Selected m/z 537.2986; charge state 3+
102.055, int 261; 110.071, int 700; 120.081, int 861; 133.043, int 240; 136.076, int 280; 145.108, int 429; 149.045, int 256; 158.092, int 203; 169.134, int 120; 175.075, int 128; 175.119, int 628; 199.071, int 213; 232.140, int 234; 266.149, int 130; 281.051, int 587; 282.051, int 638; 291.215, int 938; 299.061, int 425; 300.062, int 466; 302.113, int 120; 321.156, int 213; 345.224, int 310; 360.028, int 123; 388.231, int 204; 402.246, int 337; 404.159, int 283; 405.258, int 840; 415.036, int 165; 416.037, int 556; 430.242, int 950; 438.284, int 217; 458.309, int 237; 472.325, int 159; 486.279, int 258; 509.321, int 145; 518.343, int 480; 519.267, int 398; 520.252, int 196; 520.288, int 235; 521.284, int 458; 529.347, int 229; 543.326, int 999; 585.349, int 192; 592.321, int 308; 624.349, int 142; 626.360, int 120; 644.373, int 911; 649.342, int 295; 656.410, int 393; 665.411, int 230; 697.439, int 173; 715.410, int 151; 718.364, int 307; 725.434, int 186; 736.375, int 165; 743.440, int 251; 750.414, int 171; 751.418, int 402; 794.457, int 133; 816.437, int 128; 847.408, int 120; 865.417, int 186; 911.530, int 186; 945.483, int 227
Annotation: {"y1": 291.215, "y2": 405.258, "y3": 518.343, "y4": 665.411, "y5": 794.457, "b3": 430.242, "b4": 543.326, "b5": 656.410, "b6": 816.437, "b7": 945.483, "y2-NH3": 388.231, "a1": 232.140, "a3": 402.246, "E immonium": 102.055, "F immonium": 120.081, "C(cam) immonium": 133.043, "whole tag": 145.108}
Hits:
* (itraq4)-DGIILC(cam)EFINK(itraq4) - 99%
Modified residues: an iTRAQ 4-plex tag on the N-terminus, carbamidomethylation on C6 and an iTRAQ 4-plex tag on K11; Chemical formula: C67[13C]6H120N16[15N]2O20S; Bonds covered: 8 of 10; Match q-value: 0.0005; From protein: Calponin-1 (Cnn1, Q08091); Position in protein: 56-66; Residues the ladder does not order: D1-I3

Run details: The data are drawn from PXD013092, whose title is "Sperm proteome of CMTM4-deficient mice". Sample from Mus musculus. Experimental condition: material: sperm; itraq mix: Cmtm4 knockout and wild type. The enzyme used for digestion was trypsin. The measurements were made on Q Exactive.